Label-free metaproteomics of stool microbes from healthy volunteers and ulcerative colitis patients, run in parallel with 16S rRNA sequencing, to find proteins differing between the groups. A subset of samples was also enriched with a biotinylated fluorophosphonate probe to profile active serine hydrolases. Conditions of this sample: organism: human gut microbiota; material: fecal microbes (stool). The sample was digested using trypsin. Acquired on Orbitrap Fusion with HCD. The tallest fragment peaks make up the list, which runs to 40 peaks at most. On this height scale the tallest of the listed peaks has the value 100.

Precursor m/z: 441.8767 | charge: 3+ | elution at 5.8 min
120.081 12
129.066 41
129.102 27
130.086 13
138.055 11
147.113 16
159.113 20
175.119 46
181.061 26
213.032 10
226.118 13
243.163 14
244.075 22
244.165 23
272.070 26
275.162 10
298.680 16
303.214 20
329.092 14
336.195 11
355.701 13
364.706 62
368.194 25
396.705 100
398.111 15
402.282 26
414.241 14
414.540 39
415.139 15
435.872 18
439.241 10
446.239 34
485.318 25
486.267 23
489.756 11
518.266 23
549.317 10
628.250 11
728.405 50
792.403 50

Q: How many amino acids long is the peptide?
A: Number of residues: 12.

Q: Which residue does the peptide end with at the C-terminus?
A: The residue is arginine (R).

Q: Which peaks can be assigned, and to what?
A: y1 +R at 175.119; y2 +K at 303.214; y3 +V at 402.282; y4 +M(ox) at 549.317; y4^2+ at 275.162; y6^2+ +GE at 368.194; y7 +G at 792.403; y7^2+ at 396.705; y8^2+ +V at 446.239; y9^2+ +S at 489.756; y10^2+ +G at 518.266; y4-CH4SO at 485.318; y4-CH4SO^2+ at 243.163; y6-CH4SO^2+ at 336.195; y7-CH4SO at 728.405; y7-CH4SO^2+ at 364.706; y8-CH4SO^2+ at 414.241; y10-CH4SO^2+ at 486.267; b2-NH3 at 272.070; b3-NH3 at 329.092; b4-H2O at 415.139; b7-H2O at 628.250; parent-H2O^3+ at 435.872

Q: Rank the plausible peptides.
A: QC(cam)GSVGGEM(ox)VKR (confidence 0.99)

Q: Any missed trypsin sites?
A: Missed cleavages: 1; C-terminal to K11.